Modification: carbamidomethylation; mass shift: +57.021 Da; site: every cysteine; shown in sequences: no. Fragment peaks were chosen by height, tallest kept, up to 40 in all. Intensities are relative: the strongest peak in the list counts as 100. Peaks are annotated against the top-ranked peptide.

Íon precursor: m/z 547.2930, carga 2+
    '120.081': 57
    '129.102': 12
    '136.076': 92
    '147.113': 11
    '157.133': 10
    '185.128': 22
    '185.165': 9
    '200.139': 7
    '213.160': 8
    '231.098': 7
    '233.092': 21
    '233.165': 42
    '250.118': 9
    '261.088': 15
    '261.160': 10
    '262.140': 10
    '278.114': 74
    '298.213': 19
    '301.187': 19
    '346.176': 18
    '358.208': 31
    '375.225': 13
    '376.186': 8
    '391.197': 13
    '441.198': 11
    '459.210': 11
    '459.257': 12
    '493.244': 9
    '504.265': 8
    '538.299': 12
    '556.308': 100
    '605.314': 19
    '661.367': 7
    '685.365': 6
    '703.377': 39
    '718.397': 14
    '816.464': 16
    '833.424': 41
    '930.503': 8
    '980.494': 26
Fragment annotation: 120.08 (imm. F), 129.10 (y1-H2O), 147.11 (y1), 233.17 (a2), 261.16 (b2), 262.14 (y2), 375.23 (y3), 376.19 (b3), 459.21 (int. DITE), 504.27 (y4), 605.31 (y5), 718.40 (y6), 833.42 (y7), 980.49 (y8)
Peptide: IFDITELDK
Reliability: 99%
Other candidates: none
Modified residues: none | Mass error: +1.1 ppm | Order not shown by the fragments: none

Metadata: Proteolysis was carried out with trypsin. Acquisition: HCD on Orbitrap Exploris 480.